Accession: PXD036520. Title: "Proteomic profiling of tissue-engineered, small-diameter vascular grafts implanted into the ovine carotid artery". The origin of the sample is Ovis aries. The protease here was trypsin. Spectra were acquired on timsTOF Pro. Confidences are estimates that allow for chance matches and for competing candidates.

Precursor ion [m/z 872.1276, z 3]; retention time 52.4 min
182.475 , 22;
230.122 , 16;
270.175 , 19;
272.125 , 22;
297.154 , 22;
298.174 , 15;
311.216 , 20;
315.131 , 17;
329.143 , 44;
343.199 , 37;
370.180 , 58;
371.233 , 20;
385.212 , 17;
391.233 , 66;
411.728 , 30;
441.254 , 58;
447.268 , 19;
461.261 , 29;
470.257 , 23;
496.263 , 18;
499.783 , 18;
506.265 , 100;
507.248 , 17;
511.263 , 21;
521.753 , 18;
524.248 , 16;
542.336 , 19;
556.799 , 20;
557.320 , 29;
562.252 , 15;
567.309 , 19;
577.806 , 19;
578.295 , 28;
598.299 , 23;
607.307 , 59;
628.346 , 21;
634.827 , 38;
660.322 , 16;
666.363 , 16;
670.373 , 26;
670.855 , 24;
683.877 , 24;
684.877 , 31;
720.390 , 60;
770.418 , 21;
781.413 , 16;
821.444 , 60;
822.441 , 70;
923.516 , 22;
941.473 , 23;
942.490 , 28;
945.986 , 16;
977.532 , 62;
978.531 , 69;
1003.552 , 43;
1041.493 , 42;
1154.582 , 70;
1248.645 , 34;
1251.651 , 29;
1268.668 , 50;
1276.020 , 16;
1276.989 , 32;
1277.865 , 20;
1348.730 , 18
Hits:
* C(pyrocam)IIVEEGKEILVGDVGVTITDPFK, weak
Interpreted peaks:
272.13: internal VGD
329.14: internal GDVG
370.18: b(3)
391.23: y(3)
506.27: y(4)
598.30: b(5)
607.31: y(5)
683.88: b(12)++
720.39: y(6)
821.44: y(7)
977.53: y(9)
978.53: y(9) isotope
1041.49: b(9)
1154.58: b(10)
1248.65: y(12)
1348.73: b(12)-H2O